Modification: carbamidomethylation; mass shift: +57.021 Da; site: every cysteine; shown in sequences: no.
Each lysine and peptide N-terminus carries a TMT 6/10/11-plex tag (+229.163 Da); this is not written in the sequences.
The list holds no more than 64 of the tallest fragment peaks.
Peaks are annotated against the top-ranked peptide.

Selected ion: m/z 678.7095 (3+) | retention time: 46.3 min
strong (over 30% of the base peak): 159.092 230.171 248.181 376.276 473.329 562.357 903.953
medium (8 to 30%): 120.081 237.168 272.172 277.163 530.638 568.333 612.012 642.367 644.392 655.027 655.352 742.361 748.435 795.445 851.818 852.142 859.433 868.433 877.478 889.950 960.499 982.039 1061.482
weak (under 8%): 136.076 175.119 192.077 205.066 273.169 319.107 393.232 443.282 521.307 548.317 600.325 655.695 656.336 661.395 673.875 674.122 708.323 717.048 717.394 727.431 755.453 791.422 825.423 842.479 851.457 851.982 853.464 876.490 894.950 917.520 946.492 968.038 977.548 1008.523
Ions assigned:
ion	m/z
whole tag	230.171
y6	748.435
b4	642.367
y8-NH3	960.499
y2	272.172
b5	755.453
y4	548.317
b6	842.479
imm(Y)	136.076
y1	175.119
y8	977.548
y7	876.490
y5	661.395
Sequence: PLSDISSQTQSIYIPR
Match probability: 90%
Mods: only the fixed ones | Molecular formula: C87[13C]4H149N22[15N]O29 | Calculated monoisotopic mass: 2033.0996 Da | Precursor error: +3.5 ppm | Bonds covered: 10 of 15 | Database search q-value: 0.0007 | Protein: V-type proton ATPase catalytic subunit A (Atp6v1a, A0A1W2Q641) | Protein's organism: Rattus norvegicus | Neutral mass: 2033.107 Da | Residues the ladder does not order: P1-D4, S7-Q8, Y13-I14

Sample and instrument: Sampled organism(s): Rattus norvegicus. Peptides were generated by digestion with trypsin. Mass spectrometer: Q Exactive HF. Fragmentation method: HCD.